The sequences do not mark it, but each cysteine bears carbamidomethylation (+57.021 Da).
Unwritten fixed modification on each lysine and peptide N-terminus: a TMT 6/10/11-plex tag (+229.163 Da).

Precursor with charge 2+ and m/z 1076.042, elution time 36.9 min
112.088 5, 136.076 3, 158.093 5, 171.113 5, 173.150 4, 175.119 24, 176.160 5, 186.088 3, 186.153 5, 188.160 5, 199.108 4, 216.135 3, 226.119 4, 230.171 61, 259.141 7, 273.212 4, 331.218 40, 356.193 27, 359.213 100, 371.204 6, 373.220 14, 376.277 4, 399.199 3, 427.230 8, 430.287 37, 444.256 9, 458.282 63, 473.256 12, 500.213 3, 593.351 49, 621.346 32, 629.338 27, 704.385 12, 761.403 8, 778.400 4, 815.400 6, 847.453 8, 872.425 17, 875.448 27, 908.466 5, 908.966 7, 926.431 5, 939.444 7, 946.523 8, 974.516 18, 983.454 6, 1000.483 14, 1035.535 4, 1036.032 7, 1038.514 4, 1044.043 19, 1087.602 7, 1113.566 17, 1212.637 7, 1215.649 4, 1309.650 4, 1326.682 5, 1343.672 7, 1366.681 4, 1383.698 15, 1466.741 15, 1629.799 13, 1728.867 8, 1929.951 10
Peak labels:
y1 +R 175.12
y3 +PT 373.22
y4 +A 444.26
y6 +GQ 629.34
y8 +GE 815.40
y9 +G 872.43
y10 +Q 1000.48
y11 +I 1113.57
y12 +V 1212.64
y13 +N 1326.68
y14 +G 1383.70
b1 +E 359.21
b2 +V 458.28
b3 +Y 621.35
b6 +M(+15.99)GN 939.44
b7 +V 1038.51
y1-NH3 158.09
y2-NH3 259.14
y3-NH3 356.19
y4-NH3 427.23
y10-NH3 983.45
y13-NH3 1309.65
y14-NH3 1366.68
y15-CH4SO 1466.74
y16-CH4SO 1629.80
y17-CH4SO 1728.87
b4-CH4SO 704.39
b5-CH4SO 761.40
b6-CH4SO 875.45
b7-CH4SO 974.52
b8-CH4SO 1087.60
a1 331.22
a2 430.29
a3 593.35
p-CH4SO++ 1044.04
int(PT-CO) 171.11
int(QG) 186.09
int(PT) 199.11
immonium R-NH3 112.09
immonium Y 136.08
intact tag 230.17
Candidate peptides:
1) EVYM(+15.99)GNVIQGGEGQAPTR - 99%
Modifications: oxidation on M4; Chemical formula: C88[13C]4H148N25[15N]O31S; Calculated mass: 2150.0629 Da; Intensity explained: 86%; Bond coverage: 14 of 17; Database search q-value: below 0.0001; Order not shown by the fragments: G11-E12, G13-Q14, P16-T17

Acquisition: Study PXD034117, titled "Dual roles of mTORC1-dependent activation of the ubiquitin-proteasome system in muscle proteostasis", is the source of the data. The sample is from Mus musculus. Experimental condition: material: skeletal muscle. Digestion protease: trypsin. The instrument in this experiment was Q Exactive HF.